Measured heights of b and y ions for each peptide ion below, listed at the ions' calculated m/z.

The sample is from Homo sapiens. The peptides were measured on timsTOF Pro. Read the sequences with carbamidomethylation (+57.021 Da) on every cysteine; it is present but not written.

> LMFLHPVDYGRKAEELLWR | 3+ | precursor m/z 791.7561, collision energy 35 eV
370.202 : 548 "b6 2+" / 474.282 : 1000 "y3" /
587.366 : 387 "y4" / 642.343 : 645 "b5" /
665.342 : 871 "b11 2+" / 729.390 : 750 "b12 2+" /
893.951 : 814 "b15 2+" / 950.493 : 758 "b16 2+"

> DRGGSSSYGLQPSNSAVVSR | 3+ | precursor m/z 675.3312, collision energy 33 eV
361.219 : 780 "y3" / 405.672 : 833 "b8 2+" /
458.746 : 151 "y9 2+" / 473.210 : 795 "b5" /
560.242 : 697 "b6" / 647.274 : 697 "b7" /
732.400 : 333 "y7" / 810.338 : 432 "b8" /
819.432 : 99 "y8" / 867.359 : 1000 "b9" /
916.485 : 773 "y9" / 980.443 : 311 "b10" /
1044.543 : 470 "y10" / 1108.502 : 402 "b11"

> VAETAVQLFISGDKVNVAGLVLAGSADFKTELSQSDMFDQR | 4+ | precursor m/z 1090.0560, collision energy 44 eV
472.240 : 535 "b5" / 557.235 : 1000 "y9 2+" /
565.273 : 674 "y4" / 571.309 : 659 "b6" /
699.367 : 667 "b7" / 730.393 : 775 "b14 2+" /
811.340 : 589 "y6" / 812.451 : 465 "b8" /
886.483 : 434 "b17 2+" / 898.372 : 667 "y7" /
922.002 : 884 "b18 2+" / 923.917 : 760 "y15 2+" /
950.512 : 798 "b19 2+" / 959.520 : 520 "b9" /
1007.054 : 473 "b20 2+" / 1031.463 : 899 "y18 2+" /
1066.981 : 264 "y19 2+" / 1072.604 : 574 "b10" /
1113.131 : 326 "b22 2+" / 1148.649 : 582 "b23 2+" /
1159.636 : 434 "b11" / 1173.057 : 721 "y21 2+" /
1258.110 : 760 "y23 2+" / 1293.629 : 651 "y24 2+" /
1456.637 : 326 "y12"

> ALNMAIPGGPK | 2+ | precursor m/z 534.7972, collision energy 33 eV
299.171 : 351 "b3" / 301.187 : 298 "y3" /
358.208 : 135 "y4" / 430.212 : 195 "b4" /
455.261 : 1000 "y5" / 568.345 : 401 "y6" /
639.382 : 458 "y7" / 770.423 : 255 "y8" /
884.466 : 163 "y9"

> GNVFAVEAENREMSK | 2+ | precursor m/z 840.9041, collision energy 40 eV
418.208 : 711 "b4" / 489.246 : 1000 "b5" /
764.372 : 562 "y6" / 893.415 : 636 "y7" /
1093.494 : 298 "y9" / 1192.563 : 512 "y10" /
1263.600 : 587 "y11" / 1316.623 : 405 "b12"

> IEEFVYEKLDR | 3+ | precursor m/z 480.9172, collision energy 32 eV
243.134 : 193 "b2" / 403.230 : 830 "y3" /
412.219 : 1000 "y6 2+" / 461.753 : 896 "y7 2+" /
531.325 : 148 "y4" / 660.367 : 400 "y5" /
823.431 : 785 "y6" / 922.499 : 319 "y7" /
1069.568 : 585 "y8"

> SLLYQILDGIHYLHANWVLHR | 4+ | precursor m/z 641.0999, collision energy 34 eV
201.123 : 773 "b2" / 312.178 : 1000 "y2" /
314.207 : 758 "b3" / 425.262 : 305 "y3" /
524.330 : 297 "y4" / 654.852 : 781 "y10 2+" /
710.410 : 539 "y5" / 723.381 : 508 "y11 2+" /
808.434 : 805 "y13 2+" / 865.947 : 367 "y14 2+" /
895.490 : 688 "y7" / 979.031 : 766 "y16 2+" /
1003.546 : 758 "b9" / 1032.549 : 875 "y8" /
1043.061 : 719 "y17 2+" / 1116.630 : 555 "b10" /
1145.633 : 555 "y9" / 1445.755 : 328 "y11"

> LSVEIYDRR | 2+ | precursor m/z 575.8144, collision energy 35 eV
331.220 : 788 "y2" / 429.234 : 487 "b4" /
446.247 : 858 "y3" / 542.318 : 867 "b5" /
609.310 : 805 "y4" / 705.382 : 743 "b6" /
722.394 : 531 "y5" / 820.409 : 991 "b7" /
851.437 : 381 "y6" / 976.510 : 239 "b8" /
1037.537 : 1000 "y8"

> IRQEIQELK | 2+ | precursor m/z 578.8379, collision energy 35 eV
260.197 : 674 "y2" / 398.251 : 447 "b3" /
527.294 : 1000 "b4" / 640.378 : 606 "b5" /
768.436 : 455 "b6" / 887.483 : 417 "y7" /
897.479 : 629 "b7" / 1010.563 : 326 "b8"

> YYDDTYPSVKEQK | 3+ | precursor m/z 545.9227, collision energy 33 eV
408.235 : 611 "y7 2+" / 532.309 : 735 "y4" /
540.290 : 1000 "y9 2+" / 557.188 : 471 "b4" /
718.409 : 843 "y6" / 815.462 : 438 "y7" /
978.525 : 760 "y8" / 1309.627 : 488 "y11"

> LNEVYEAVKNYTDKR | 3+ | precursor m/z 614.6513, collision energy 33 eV
303.214 : 571 "y2" / 357.177 : 497 "b3" /
519.289 : 255 "y4" / 612.323 : 671 "y10 2+" /
682.352 : 404 "y5" / 743.388 : 478 "y12 2+" /
796.395 : 795 "y6" / 807.910 : 1000 "y13 2+" /
864.931 : 472 "y14 2+" / 924.490 : 56 "y7" /
1023.558 : 205 "y8" / 1094.595 : 217 "y9" /
1223.638 : 292 "y10"

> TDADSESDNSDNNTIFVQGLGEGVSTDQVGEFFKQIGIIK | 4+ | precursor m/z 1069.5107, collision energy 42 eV
490.178 : 1000 "b5" / 619.221 : 390 "b6" /
671.445 : 195 "y6" / 861.975 : 576 "y15 2+" /
983.536 : 695 "y18 2+" / 1022.354 : 492 "b10" /
1076.568 : 915 "y20 2+" / 1137.381 : 526 "b11" /
1161.621 : 534 "y22 2+" / 1225.650 : 237 "y23 2+" /
1275.184 : 313 "y24 2+" / 1365.467 : 322 "b13" /
1378.809 : 76 "y12" / 1579.599 : 381 "b15"

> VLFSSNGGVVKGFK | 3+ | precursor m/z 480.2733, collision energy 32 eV
447.260 : 397 "b4" / 479.298 : 551 "y4" /
540.296 : 455 "y11 2+" / 578.366 : 1000 "y5" /
734.456 : 295 "y7" / 791.477 : 385 "y8" /
905.520 : 231 "y9" / 992.552 : 545 "y10"